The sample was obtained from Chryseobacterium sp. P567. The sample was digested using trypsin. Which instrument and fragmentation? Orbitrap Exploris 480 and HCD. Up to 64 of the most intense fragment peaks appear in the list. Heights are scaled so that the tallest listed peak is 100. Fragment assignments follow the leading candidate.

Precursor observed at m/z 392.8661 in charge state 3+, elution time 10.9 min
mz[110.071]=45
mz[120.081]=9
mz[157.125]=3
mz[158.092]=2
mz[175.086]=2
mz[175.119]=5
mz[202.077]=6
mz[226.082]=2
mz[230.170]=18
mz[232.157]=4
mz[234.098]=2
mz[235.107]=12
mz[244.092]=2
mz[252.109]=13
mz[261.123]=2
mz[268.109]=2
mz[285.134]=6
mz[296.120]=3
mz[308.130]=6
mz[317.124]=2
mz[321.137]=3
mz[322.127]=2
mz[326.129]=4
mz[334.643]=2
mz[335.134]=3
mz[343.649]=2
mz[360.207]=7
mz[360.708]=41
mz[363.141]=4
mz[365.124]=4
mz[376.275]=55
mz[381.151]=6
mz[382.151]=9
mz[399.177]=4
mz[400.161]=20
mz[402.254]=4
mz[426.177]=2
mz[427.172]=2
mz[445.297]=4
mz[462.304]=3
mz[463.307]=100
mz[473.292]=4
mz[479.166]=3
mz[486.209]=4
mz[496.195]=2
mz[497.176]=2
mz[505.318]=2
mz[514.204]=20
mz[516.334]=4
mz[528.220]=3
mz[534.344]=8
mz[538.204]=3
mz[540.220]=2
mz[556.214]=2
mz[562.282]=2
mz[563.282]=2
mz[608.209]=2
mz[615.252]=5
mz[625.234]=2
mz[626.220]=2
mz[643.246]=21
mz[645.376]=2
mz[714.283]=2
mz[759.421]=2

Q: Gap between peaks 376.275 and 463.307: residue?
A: Gap of 87.032 observed, consistent with residue mass 87.032 for serine (S).

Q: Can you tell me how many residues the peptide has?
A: Residues: 8.

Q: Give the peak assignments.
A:
376.275,y1 +K[TMT6plex]
463.307,y2 +S
232.157,y2(2+)
534.344,y3 +A
400.161,b3 +DFH
514.204,b4 +N
643.246,b5 +E
322.127,b5(2+)
714.283,b6 +A
445.297,y2-H2O
516.334,y3-H2O
645.376,y4-H2O
759.421,y5-H2O
382.151,b3-H2O
496.195,b4-H2O
497.176,b4-NH3
625.234,b5-H2O
626.220,b5-NH3
235.107,a2
486.209,a4
615.252,a5
226.082,internal-NE-H2O
244.092,internal-NE
252.109,internal-HN
285.134,internal-FH
363.141,internal-HNE-H2O
381.151,internal-HNE
399.177,internal-FHN
528.220,internal-FHNE
110.071,imm(H)
120.081,imm(F)
230.170,intact tag

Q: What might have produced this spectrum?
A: DFHNEASK[TMT6plex]
Conf.: 99%

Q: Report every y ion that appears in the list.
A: y1, y2 and y3.

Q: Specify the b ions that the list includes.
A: b3, b4, b5 and b6.